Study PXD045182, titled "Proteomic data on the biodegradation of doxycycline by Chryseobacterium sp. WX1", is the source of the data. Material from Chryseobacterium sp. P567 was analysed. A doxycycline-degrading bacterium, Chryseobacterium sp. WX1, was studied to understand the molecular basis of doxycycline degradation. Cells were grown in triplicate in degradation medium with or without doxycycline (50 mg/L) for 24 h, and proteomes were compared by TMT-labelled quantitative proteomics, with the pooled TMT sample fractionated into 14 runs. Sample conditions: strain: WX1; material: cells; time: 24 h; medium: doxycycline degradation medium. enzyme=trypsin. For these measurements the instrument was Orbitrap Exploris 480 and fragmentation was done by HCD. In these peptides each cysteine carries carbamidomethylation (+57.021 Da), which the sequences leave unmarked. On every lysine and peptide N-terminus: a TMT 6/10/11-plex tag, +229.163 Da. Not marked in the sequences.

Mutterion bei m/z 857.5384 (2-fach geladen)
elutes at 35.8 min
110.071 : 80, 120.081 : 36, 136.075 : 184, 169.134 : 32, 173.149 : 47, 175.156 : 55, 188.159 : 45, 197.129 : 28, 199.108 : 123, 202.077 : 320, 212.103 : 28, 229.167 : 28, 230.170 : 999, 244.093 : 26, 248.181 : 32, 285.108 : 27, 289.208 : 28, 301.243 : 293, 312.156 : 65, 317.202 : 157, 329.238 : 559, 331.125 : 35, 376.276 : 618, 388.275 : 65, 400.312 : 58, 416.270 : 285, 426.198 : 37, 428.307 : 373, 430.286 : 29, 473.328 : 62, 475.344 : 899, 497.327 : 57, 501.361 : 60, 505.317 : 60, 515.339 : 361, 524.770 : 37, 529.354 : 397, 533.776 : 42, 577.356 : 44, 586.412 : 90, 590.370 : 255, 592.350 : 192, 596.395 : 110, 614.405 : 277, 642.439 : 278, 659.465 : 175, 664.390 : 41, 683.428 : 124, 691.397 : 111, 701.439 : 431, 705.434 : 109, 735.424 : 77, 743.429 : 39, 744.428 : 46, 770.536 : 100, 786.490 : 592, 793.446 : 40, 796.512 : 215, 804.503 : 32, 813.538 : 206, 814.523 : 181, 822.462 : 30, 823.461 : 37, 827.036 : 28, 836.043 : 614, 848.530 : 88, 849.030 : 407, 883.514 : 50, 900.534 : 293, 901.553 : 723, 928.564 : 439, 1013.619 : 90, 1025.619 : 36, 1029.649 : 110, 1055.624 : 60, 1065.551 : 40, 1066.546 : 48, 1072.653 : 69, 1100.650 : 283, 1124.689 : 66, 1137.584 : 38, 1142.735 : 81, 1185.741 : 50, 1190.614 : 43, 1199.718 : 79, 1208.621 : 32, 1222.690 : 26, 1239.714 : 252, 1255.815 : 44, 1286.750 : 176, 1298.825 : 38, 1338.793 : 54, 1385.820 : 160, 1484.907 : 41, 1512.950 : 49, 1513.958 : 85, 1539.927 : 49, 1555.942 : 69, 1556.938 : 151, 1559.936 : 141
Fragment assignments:
int(PV-CO)	169.134
int(PV)	197.129
int(NP)	212.103
cleaved tag	230.170
a1	301.243
int(PVD)	312.156
b1	329.238
y1	376.276
a2	400.312
int(NPVD)	426.198
b2	428.307
y2	475.344
b3-H2O	497.327
b3	515.339
a4	586.412
y3	590.370
b4-H2O	596.395
b4	614.405
b5-H2O	683.428
b5	701.439
y5	786.490
b6-H2O	796.512
b6	814.523
prec-H2O(2+)	848.530
y6-NH3	883.514
y6	900.534
b7	928.564
y7	1013.619
b8	1025.619
y8	1100.650
b9	1124.689
y9	1199.718
b10-NH3	1222.690
b10	1239.714
y10	1286.750
b11	1338.793
y11	1385.820
Rank 1: VVSVSINPVDVK, 0.90
Molecular formula: C72[13C]8H138N16[15N]2O22; Cleavages seen: 11 of 11; From protein: NADP-dependent oxidoreductase (EU348_18585, A0A411DRX0); Residues whose order the peaks leave open: none